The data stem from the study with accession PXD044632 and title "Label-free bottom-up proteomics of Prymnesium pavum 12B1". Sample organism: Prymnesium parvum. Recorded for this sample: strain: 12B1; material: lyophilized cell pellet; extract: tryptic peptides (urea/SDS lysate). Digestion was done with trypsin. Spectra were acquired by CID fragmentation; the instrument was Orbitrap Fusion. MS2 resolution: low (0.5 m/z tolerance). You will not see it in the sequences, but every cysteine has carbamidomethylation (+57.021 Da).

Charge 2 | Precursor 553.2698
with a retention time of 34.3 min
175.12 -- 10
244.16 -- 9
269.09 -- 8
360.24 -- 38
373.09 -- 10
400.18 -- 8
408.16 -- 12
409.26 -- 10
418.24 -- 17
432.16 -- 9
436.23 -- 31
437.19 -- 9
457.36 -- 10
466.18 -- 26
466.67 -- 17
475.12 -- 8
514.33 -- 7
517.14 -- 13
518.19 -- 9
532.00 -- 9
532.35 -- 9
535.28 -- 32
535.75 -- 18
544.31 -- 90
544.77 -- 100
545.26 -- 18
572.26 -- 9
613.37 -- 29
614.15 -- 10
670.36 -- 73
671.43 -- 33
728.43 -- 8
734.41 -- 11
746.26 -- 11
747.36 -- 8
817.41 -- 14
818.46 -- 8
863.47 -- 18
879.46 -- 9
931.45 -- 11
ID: SSGGFGGPVGQR
Confidence: confident, 99%
Modified residues: none
Formula: C46H72N16O16
Calculated monoisotopic mass: 1104.5312 Da
Error: -5.6 ppm
Intensity explained: 51%
Bond coverage: 4 of 11
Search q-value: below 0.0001
Source protein: Mechanosensitive ion channel protein (AB1Y20_006045, A0AB34J1K2)
Order not shown by the fragments: S1-G4, G7-V9, G10-R12
Interpreted peaks:
175.12 -- 10 (b2 or y1)
244.16 -- 9 (?)
269.09 -- 8 (?)
360.24 -- 38 (y3)
373.09 -- 10 (?)
400.18 -- 8 (?)
408.16 -- 12 (a5)
409.26 -- 10 (?)
418.24 -- 17 (b5-18)
432.16 -- 9 (?)
436.23 -- 31 (b5)
437.19 -- 9 (b5 13C)
457.36 -- 10 (?)
466.18 -- 26 (?)
466.67 -- 17 (?)
475.12 -- 8 (b6-18)
514.33 -- 7 (?)
517.14 -- 13 (?)
518.19 -- 9 (?)
532.00 -- 9 (?)
532.35 -- 9 (?)
535.28 -- 32 (?)
535.75 -- 18 (?)
544.31 -- 90 (precursor-18^2)
544.77 -- 100 (?)
545.26 -- 18 (?)
572.26 -- 9 (?)
613.37 -- 29 (y6)
614.15 -- 10 (?)
670.36 -- 73 (y7)
671.43 -- 33 (y7 13C)
728.43 -- 8 (b9-18)
734.41 -- 11 (?)
746.26 -- 11 (b9)
747.36 -- 8 (?)
817.41 -- 14 (y8)
818.46 -- 8 (y8 13C)
863.47 -- 18 (?)
879.46 -- 9 (?)
931.45 -- 11 (y10 or b11)